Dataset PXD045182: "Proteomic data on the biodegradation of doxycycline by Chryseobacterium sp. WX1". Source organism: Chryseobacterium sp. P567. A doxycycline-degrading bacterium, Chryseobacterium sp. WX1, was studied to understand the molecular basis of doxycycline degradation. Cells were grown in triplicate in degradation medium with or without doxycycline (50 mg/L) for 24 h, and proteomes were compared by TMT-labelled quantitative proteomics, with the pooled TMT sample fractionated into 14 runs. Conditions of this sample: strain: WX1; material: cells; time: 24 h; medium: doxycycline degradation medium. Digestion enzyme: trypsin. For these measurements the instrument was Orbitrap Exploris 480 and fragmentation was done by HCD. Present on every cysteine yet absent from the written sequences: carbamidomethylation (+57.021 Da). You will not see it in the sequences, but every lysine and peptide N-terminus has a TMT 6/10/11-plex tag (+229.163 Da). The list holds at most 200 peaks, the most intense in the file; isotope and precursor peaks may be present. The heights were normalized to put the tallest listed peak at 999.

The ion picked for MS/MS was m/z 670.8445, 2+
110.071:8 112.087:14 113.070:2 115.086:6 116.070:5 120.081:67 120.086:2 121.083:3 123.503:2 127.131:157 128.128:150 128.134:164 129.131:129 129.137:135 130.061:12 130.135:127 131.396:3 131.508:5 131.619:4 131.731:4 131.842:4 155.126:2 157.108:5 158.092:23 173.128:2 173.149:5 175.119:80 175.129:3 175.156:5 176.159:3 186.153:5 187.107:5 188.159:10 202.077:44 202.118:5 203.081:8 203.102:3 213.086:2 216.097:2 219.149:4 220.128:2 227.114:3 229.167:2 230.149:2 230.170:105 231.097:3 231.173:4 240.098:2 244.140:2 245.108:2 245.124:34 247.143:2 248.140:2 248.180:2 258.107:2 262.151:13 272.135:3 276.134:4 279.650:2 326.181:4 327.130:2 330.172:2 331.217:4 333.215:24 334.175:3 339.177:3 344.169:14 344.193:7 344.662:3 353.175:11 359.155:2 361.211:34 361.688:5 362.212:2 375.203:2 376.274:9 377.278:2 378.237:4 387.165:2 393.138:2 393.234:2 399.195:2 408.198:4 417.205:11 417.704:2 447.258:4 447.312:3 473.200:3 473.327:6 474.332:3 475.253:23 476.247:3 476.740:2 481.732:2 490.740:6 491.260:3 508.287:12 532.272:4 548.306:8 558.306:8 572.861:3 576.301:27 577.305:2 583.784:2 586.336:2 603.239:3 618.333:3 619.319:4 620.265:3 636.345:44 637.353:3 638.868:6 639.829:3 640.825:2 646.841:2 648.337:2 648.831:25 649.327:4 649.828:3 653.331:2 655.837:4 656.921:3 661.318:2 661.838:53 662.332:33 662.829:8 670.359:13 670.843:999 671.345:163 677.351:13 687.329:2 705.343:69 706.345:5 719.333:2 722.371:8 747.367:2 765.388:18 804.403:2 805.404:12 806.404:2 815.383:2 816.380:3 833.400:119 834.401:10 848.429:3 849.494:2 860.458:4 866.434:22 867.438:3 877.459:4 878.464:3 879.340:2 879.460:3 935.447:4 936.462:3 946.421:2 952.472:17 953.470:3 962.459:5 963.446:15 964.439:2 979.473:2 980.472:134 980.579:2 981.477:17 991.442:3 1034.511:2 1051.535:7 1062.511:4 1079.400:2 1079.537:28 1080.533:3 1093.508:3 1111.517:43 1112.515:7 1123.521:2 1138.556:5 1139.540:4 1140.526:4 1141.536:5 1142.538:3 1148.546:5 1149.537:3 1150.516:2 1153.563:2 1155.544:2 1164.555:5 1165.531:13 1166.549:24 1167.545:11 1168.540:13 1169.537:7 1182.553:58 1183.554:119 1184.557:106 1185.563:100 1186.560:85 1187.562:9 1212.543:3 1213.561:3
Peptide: MNTEQFVSR - very strong, 99%
Modified residues: only the fixed ones
Elemental formula: C54[13C]4H94N15[15N]O18S
Theoretical neutral mass: 1339.6757 Da
Error: -1.0 ppm
Explained intensity: 75%
Cleavages seen: 8 of 8
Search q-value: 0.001
Neutral mass: 1339.674 Da
Order not shown by the fragments: none
Ion assignments: immonium R-NH3 (112.087) | immonium F (120.081) | immonium F isotope (121.083) | reporter (127.131) | reporter (128.128) | reporter (128.134) | reporter (129.131) | reporter (129.137) | reporter (130.135) | y(1)-H2O (157.108) | y(1)-NH3 (158.092) | y(1) (175.119) | internal VS (187.107) | internal TE-CO (203.102) | internal TE-H2O (213.086) | internal NT (216.097) | internal FV-CO (219.149) | cleaved tag (230.170) | internal TE (231.097) | cleaved tag isotope (231.173) | internal EQ-H2O (240.098) | y(2)-H2O (244.140) | y(2)-NH3 (245.124) | internal FV (247.143) | internal QF-CO (248.140) | internal EQ (258.107) | y(2) (262.151) | internal QF (276.134) | a(1) (333.215) | internal FVS (334.175) | y(3)-NH3 (344.193) | internal TEQ (359.155) | b(1) (361.211) | b(1) isotope (362.212) | internal QFV (375.203) | a(2) (447.258) | internal NTEQ (473.200) | b(2) (475.253) | y(8)-H2O++ (481.732) | y(8)++ (490.740) | y(4)-NH3 (491.260) | y(4) (508.287) | a(3) (548.306) | b(3) (576.301) | b(3) isotope (577.305) | y(5)-H2O (618.333) | y(5)-NH3 (619.319) | y(5) (636.345) | y(5) isotope (637.353) | precursor-H2O++ (661.838) | precursor-NH3++ (662.332) | precursor-NH3++ isotope (662.829) | precursor++ (670.843) | precursor++ isotope (671.345) | a(4) (677.351) | b(4)-H2O (687.329) | b(4) (705.343) | b(4) isotope (706.345) | y(6) (765.388) | a(5) (805.404) | a(5) isotope (806.404) | b(5)-H2O (815.383) | b(5)-NH3 (816.380) | b(5) (833.400) | b(5) isotope (834.401) | y(7)-H2O (848.429) | y(7) (866.434) | y(7) isotope (867.438) | a(6) (952.472) | a(6) isotope (953.470) | b(6)-H2O (962.459) | b(6)-NH3 (963.446) | b(6) (980.472) | b(6) isotope (981.477) | b(7)-NH3 (1062.511) | b(7) (1079.537) | b(7) isotope (1080.533)